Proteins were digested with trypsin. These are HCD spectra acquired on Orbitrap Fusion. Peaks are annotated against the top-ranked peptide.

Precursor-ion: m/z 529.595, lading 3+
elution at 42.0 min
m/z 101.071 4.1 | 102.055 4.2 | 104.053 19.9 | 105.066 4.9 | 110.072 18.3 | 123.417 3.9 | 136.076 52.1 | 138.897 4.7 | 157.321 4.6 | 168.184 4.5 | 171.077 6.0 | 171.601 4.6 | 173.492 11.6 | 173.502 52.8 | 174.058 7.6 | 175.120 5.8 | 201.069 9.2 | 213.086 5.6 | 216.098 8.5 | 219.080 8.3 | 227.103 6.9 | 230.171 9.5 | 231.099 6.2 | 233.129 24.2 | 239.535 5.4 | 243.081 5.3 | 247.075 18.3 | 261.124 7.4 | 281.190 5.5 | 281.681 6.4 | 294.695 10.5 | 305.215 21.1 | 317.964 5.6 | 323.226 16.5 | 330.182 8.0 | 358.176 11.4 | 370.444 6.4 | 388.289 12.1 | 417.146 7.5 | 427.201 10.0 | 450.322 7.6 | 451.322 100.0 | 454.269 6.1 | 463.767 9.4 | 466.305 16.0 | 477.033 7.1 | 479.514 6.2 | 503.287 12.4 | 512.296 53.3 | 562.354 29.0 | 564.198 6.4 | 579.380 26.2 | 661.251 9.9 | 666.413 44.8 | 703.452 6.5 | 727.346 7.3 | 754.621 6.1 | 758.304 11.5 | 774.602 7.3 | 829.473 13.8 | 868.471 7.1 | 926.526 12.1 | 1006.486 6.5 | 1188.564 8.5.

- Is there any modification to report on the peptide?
  Yes, the peptide has a TMTpro tag on K11.

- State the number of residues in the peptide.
  Residue count: 11.

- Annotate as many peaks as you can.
  * 451.322 = y1 +K(tmtpro)
* 579.380 = y2 +Q
* 666.413 = y3 +S
* 829.473 = y4 +Y
* 926.526 = y5 +P
* 463.767 = y5++
* 512.296 = y6++ +P
* 247.075 = b2 +MD
* 564.198 = b5 +STE
* 661.251 = b6 +P
* 758.304 = b7 +P
* 562.354 = y2-NH3
* 281.681 = y2-NH3++
* 503.287 = y6-H2O++
* 417.146 = b4-H2O
* 219.080 = a2
* 213.086 = internal TE-H2O
* 216.098 = internal SQ
* 227.103 = internal EP
* 231.099 = internal TE
* 233.129 = internal PY-CO
* 261.124 = internal PY
* 358.176 = internal PPY
* 101.071 = imm(Q)
* 102.055 = imm(E)
* 104.053 = imm(M)
* 136.076 = imm(Y)
* 305.215 = tag ion

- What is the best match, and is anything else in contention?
  MDSTEPPYSQK(tmtpro) 99%

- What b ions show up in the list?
  b2, b5, b6 and b7.

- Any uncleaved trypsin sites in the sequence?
  No missed cleavages.

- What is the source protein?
  Elongation factor 1-alpha 1 (Eef1a1, P10126), residues 155 to 165.